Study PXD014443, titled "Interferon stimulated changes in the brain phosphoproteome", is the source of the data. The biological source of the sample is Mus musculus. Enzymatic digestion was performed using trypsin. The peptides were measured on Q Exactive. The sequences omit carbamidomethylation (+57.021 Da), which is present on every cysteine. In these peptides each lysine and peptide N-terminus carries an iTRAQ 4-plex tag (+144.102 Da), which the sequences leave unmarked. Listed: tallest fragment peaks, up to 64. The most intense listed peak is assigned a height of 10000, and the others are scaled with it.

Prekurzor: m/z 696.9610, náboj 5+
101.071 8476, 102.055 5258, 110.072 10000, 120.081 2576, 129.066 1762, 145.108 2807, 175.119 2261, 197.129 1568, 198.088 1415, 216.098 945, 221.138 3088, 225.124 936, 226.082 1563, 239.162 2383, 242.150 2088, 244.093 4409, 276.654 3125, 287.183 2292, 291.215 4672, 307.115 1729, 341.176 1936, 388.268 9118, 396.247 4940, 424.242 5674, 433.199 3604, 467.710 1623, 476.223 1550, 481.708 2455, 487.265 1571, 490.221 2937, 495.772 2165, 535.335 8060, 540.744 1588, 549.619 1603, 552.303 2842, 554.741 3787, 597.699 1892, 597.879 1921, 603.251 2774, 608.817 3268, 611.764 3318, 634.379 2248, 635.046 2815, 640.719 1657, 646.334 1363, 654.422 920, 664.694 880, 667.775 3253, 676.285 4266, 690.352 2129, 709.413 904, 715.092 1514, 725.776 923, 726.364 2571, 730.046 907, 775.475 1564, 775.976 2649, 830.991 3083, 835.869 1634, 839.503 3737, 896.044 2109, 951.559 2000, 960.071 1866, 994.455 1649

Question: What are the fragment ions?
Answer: {"110.072": "imm(H)", "388.268": "y2", "101.071": "imm(Q)", "535.335": "y3", "424.242": "b3", "102.055": "imm(E)", "396.247": "a3", "291.215": "y1", "244.093": "int NE", "676.285": "b11-H3PO4(2+)", "554.741": "b9-H3PO4(2+)", "839.503": "y10(2+)", "433.199": "b7-H3PO4(2+)", "611.764": "b10-H3PO4(2+)", "276.654": "b4(2+)", "830.991": "y10-NH3(2+)", "490.221": "b8-H3PO4(2+)", "552.303": "b4", "145.108": "cleaved tag", "775.976": "y9(2+) isotope", "120.081": "imm(F)", "287.183": "b2", "896.044": "y11(2+)", "242.150": "int IQ", "951.559": "y12-NH3(2+)", "341.176": "b5(2+)", "597.879": "y6(2+)", "597.699": "y11(3+)", "960.071": "y12(2+)", "775.475": "y9(2+)", "226.082": "int NE-H2O", "216.098": "int NE-CO", "654.422": "y7(2+)"}

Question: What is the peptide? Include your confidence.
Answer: AAHQES[Phospho]DNENEIQIQNQLKKDFPK, 99%

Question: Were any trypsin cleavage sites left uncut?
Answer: Count: 2. Location: after K19 and K20.